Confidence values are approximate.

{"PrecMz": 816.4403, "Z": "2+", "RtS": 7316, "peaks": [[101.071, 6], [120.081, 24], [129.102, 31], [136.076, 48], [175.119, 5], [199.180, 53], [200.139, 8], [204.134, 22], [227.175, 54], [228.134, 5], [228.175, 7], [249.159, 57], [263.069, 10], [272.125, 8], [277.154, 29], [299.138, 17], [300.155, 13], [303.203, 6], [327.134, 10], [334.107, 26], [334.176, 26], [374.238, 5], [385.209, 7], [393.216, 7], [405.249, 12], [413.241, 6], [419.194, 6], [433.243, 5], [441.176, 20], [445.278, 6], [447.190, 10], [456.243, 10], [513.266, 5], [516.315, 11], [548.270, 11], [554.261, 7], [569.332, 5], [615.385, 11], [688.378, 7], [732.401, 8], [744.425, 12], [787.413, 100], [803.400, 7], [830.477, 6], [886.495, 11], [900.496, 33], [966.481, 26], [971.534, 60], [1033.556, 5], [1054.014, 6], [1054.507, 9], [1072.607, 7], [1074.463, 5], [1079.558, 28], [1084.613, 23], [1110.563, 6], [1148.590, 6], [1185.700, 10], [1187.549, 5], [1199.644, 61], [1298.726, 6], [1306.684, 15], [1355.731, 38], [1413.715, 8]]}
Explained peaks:
* 175.12 = y1
* 787.41 = y7
* 900.50 = y8
* 971.53 = y9
* 1084.61 = y10
* 1199.64 = y11
* 1355.73 = y13
* 277.15 = b2
* 334.18 = b3
* 433.24 = b4
* 548.27 = b5
* 249.16 = a2
* 405.25 = a4
* 272.13 = int(GVD)
* 300.16 = int(DIA)
* 385.21 = int(IGVD)
* 413.24 = int(DIAL)
* 136.08 = Imm-Y
Possible sequences:
1. YIGVDIALPMIEAAR (confidence 99%)
Chemical formula: C74H122N18O21S | Mass error: -5.6 ppm | Matched intensity: 48% | Observed mass: 1630.866 Da | Residues whose order the peaks leave open: Y1-I2, P9-A14
Looks chimeric with: LLLGEGVEKEETDFAAEVAAAVKG/3 at m/z 816.10, with y2 204.13, b2 227.18, y3 303.20, y4 374.24, y5 445.28, y6 516.32, y7 615.39, y8 744.43, y10 886.50, y12 1148.59, b13 1413.72

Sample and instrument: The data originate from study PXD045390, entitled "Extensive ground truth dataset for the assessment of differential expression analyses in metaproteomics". The protease used was trypsin. Recorded with HCD fragmentation (instrument: Orbitrap Exploris 480).